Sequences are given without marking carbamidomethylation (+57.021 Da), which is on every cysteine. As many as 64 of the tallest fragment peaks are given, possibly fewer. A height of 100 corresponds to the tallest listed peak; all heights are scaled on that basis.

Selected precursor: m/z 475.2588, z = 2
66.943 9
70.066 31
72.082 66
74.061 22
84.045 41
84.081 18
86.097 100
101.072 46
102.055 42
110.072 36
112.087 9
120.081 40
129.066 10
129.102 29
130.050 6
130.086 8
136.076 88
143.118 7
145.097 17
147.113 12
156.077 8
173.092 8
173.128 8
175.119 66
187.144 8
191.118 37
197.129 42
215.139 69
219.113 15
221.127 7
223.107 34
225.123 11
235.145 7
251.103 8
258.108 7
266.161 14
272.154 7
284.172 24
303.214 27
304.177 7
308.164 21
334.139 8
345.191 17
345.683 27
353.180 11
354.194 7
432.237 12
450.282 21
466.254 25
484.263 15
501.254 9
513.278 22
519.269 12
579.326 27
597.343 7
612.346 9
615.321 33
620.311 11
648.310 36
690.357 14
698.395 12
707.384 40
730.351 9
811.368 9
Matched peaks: 86.097 = immonium L/I; 215.139 = a2; 175.119 = y1; 101.072 = immonium Q; 102.055 = a1; 84.045 = immonium E-H2O; 120.081 = immonium F; 707.384 = y5; 579.326 = y4; 303.214 = y2; 345.683 = y5-NH3++; 466.254 = p-H2O++; 450.282 = y3; 84.081 = immonium K-NH3; 345.191 = y5-H2O++; 690.357 = y5-NH3; 353.180 = b3-H2O; 225.123 = b2-H2O; 112.087 = immonium R-NH3; 354.194 = y5++
Rank 1: EIQEFKR (near certain)
Formula: C42H68N12O13
Intensity explained: 45%
Backbone bonds with an ion: 5 of 6
Species: Myxococcus xanthus
Stretches of unproven order: E1-I2

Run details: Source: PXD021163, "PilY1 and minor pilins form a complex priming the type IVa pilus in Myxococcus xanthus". Sample origin: Myxococcus xanthus DK 1622. Digestion was done with trypsin. Spectra from Q Exactive.